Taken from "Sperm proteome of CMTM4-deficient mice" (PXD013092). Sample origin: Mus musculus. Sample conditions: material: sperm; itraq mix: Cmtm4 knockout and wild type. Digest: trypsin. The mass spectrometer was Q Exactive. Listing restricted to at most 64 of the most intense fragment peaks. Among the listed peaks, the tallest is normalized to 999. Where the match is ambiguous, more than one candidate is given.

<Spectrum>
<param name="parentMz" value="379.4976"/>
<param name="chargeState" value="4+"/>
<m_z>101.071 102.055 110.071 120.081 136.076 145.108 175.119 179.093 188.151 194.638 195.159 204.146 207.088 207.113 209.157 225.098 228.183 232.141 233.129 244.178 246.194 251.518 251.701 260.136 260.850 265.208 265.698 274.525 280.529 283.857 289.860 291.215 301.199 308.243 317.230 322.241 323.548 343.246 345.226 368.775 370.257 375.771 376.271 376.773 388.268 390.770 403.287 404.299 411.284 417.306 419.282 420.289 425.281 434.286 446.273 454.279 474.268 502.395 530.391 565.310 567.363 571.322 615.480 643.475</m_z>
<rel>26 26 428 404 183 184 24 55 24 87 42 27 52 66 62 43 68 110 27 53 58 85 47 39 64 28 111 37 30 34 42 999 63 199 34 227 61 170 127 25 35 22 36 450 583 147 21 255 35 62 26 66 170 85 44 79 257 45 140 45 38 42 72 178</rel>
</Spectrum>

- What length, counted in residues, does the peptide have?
  It has 9 residues.

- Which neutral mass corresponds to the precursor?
  1513.961 Da, which is the difference m/z − 1.00728 multiplied by 4.

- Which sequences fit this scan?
  1. (+144.10)-K(+144.10)LLHSFLPK(+144.10): strong, 90%

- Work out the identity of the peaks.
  [(110.071, "imm. H"), (120.081, "imm. F"), (145.108, "intact tag"), (194.638, "y2^2"), (207.088, "int HS-H2O"), (209.157, "b1^2"), (225.098, "int HS"), (260.850, "b4^3"), (265.698, "b2^2"), (289.860, "b5^3"), (291.215, "y1"), (322.241, "b3^2"), (370.257, "y2-H2O"), (388.268, "y2"), (390.770, "b4^2"), (417.306, "b1"), (425.281, "b5-H2O^2"), (434.286, "b5^2"), (502.395, "a2"), (530.391, "b2"), (615.480, "a3"), (643.475, "b3")]

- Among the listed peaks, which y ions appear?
  y1 and y2.